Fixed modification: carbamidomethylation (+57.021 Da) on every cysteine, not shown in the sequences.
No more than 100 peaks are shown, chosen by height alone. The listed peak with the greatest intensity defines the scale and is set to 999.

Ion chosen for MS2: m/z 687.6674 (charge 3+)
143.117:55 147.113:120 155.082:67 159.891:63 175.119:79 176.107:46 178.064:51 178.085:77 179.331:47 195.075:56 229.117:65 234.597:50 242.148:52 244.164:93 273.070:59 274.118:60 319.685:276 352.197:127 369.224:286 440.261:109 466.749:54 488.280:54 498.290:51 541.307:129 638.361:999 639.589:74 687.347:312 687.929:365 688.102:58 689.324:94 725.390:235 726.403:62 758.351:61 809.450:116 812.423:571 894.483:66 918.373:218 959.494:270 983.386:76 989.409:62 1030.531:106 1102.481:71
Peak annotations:
- 175.119: y_1+
- 369.224: y_3+
- 440.261: y_4+
- 541.307: y_5+
- 638.361: y_6+
- 319.685: y_6++
- 725.390: y_7+
- 812.423: y_8+
- 959.494: y_9+
- 1030.531: y_10+
- 758.351: b_7+
- 918.373: b_8+
- 352.197: y_3-NH3+
Hits: {"LLGDCQACLAFSSPTAPPR": "99%"}
Modified residues: only the fixed ones; Chemical formula: C88H141N25O28S2; Theoretical neutral mass: 2059.9819 Da; Mass error: -0.8 ppm; Explained intensity: 58%; From protein: Multiple epidermal growth factor-like domains protein 8 (MEGF8, Q7Z7M0); Protein positions: 608-626; Order taken from the database: L1-A7

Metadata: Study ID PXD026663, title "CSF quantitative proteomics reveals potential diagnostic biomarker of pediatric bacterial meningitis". Organism of origin: Homo sapiens. The sample: material: cerebrospinal fluid. Protease for the digest: trypsin. Spectrometer: Q Exactive. Multiply charged fragments may be listed at their singly charged m/z, since the data were charge-deconvoluted.